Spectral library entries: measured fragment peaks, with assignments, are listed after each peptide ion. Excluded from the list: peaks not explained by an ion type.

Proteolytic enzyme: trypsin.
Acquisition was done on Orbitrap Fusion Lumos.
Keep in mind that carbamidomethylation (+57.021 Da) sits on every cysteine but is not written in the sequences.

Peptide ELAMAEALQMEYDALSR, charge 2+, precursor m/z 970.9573
104.052 82 M immonium
136.076 91 Y immonium
175.088 198 AM-28 internal
175.119 270 y1
185.127 81 LA internal
201.086 179 AE internal
203.084 184 AM internal
215.138 405 a2
225.123 71 b2-18
242.150 79 LQ internal
243.132 409 b2
245.123 108 y2-17
262.150 188 y2
272.124 204 AEA internal
274.120 132 AMA internal
296.160 312 b3-18
314.170 740 b3
332.127 198 MAE internal
375.235 90 y3
385.207 100 AEAL internal
403.164 213 AMAE internal
427.202 169 b4-18
445.210 78 b4
446.271 916 y4
561.295 98 y5
724.361 438 y6
853.402 406 y7
984.437 933 y8
1094.494 86 y9-18
1095.480 270 y9-17
1112.500 742 y9
1225.584 999 y10
1296.631 473 y11
1408.643 99 y12-17
1425.662 633 y12
1496.689 714 y13
Confidence: 99%

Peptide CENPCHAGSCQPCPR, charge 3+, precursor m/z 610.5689
101.071 31 Q immonium
110.071 199 H immonium
133.043 298 a1
175.119 41 y1
209.103 48 HA internal
230.095 60 PC-28 internal
255.145 80 y2-17
258.090 103 PC internal
262.085 406 a2
272.069 54 b2-18
272.171 112 y2
289.096 55 CQ internal
290.079 317 b2
298.096 66 CH internal
369.130 40 CHA internal
372.134 30 NPC internal
386.110 32 b3-18
387.094 28 b3-17
395.150 68 PCH internal
404.121 171 b3
432.202 68 y3
466.185 42 PCHA internal
512.229 48 y4-17
529.254 999 y4
640.288 54 y5-17
656.751 36 y11-17(2+)
817.343 144 y6
904.373 137 y7
961.396 647 y8
1015.407 60 y9-17
1032.431 559 y9
1152.458 28 y10-17
1169.490 687 y10
1329.520 238 y11
1409.557 71 y12-17
1426.573 560 y12
1523.593 127 y13-17
1540.616 257 y13
1651.645 62 y14-18
1669.650 60 y14
Confidence: 99%

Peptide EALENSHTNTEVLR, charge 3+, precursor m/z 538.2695
102.055 125 a1
110.071 100 H immonium
157.133 47 AL-28 internal
158.092 17 y1-17
173.092 200 a2
175.119 145 y1
183.076 123 b2-18
185.128 17 AL internal
197.103 20 SH-28 internal
201.086 113 b2
215.139 80 LE-28 internal
216.099 12 TN internal
225.098 85 SH internal
226.080 25 EN-18 internal
239.114 24 HT internal
243.133 127 LE internal
244.093 20 EN internal
271.176 28 y2-17
288.203 72 y2
296.160 81 b3-18
314.169 16 b3
321.129 20 NSH-18 internal
326.146 13 SHT internal
339.139 30 NSH internal
357.176 18 LEN internal
387.270 168 y3
440.188 42 NSHT internal
468.183 23 ENSH internal
516.316 115 y4
576.792 95 y10-18(2+)
617.363 160 y5
697.856 52 y12-18(2+)
713.390 17 y6-18
714.380 38 y6-17
731.403 302 y6
814.442 50 y7-18
815.430 51 y7-17
832.451 652 y7
951.497 292 y8-18
952.488 13 y8-17
969.510 530 y8
978.427 22 b9-18
1038.530 225 y9-18
1056.544 288 y9
1153.563 230 y10-17
1170.583 486 y10
1281.611 999 y11-18
1299.626 619 y11
1395.693 133 y12-17
1412.711 387 y12
1483.742 76 y13
Confidence: 99%

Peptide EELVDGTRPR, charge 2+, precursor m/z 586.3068
102.055 10 a1
175.118 27 y1
231.097 29 a2
241.081 27 b2-18
259.092 93 b2
272.123 13 VDG internal
272.170 48 y2
328.186 11 LVD internal
354.167 25 b3-18
372.176 33 b3
569.317 44 y5-17
684.337 78 y6-17
701.364 70 y6
783.409 48 y7-17
800.439 32 y7
896.486 15 y8-17
913.519 136 y8
997.500 11 b9
1042.562 47 y9
1171.600 999 p
Confidence: 99%

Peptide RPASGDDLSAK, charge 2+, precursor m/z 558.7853
129.102 94 y1-18
130.086 56 y1-17
147.112 114 y1
200.139 14 y2-18
201.123 10 y2-17
218.149 80 y2
254.162 13 b2
305.181 64 y3
418.265 70 y4
533.290 27 y5
584.277 57 b6
681.292 11 b7-18
682.276 30 b7-17
699.304 303 b7
812.387 79 b8
863.404 15 y9
871.424 27 a9
881.407 115 b9-18
899.418 119 b9
942.460 87 a10
960.463 36 y10
970.456 102 b10
1116.562 999 p
Confidence: 99%

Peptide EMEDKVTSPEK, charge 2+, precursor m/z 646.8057
102.055 163 a1
104.053 38 M immonium
129.102 598 y1-18
130.086 290 y1-17
147.112 515 y1
167.081 255 SP-18 internal
185.092 432 SP internal
199.107 62 PE-28 internal
227.065 35 ED-18 internal
227.102 174 PE internal
233.095 643 a2
243.079 194 b2-18
244.129 171 DK internal
245.075 87 ED internal
258.144 125 y2-18
261.090 225 b2
276.155 147 y2
286.140 23 TSP internal
314.133 39 SPE internal
329.215 20 KVT internal
355.199 65 y3-18
372.122 98 b3-18
373.208 939 y3
376.115 38 MED internal
390.131 41 b3
442.228 73 y4-18
460.238 439 y4
487.147 65 b4-18
505.158 33 b4
543.270 27 y5-18
561.286 649 y5
615.242 34 b5-18
633.249 37 b5
660.355 614 y6
704.324 51 a6
714.312 332 b6-18
732.322 95 b6
788.449 409 y7
815.364 104 b7-18
902.385 149 b8-18
903.477 644 y8
920.395 129 b8
1014.505 375 y9-18
1032.518 793 y9
1128.478 57 b10-18
1146.492 39 b10
1163.560 397 y10
1292.601 999 p
Confidence: 99%